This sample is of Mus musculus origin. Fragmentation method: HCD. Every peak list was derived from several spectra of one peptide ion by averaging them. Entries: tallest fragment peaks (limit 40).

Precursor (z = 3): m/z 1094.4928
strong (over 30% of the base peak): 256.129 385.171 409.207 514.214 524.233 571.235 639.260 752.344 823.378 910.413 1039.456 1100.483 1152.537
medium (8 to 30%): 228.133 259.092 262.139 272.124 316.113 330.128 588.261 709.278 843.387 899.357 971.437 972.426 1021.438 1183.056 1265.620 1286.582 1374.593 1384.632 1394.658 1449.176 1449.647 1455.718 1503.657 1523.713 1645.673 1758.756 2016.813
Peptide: AAAEEGC[+57.0215]GVGVEDDRELEELLESALDDFDK 0.90
Molecular formula: C136H213N35O57S
Bond coverage: 13 of 29
Order taken from the database: A1-E16, D29-K30
Peak assignments: 1039.456 y9, 910.413 y8, 1152.537 y10, 524.233 y4, 752.344 y6, 409.207 y3, 639.260 y5, 823.378 y7, 259.092 int EE, 262.139 y2, 1265.620 y11, 272.124 int AAE, 1394.658 y12, 1645.673 b16, 1021.438 y9-H2O, 330.128 int AEE, 1758.756 b17, 1523.713 y13, 316.113 int EEG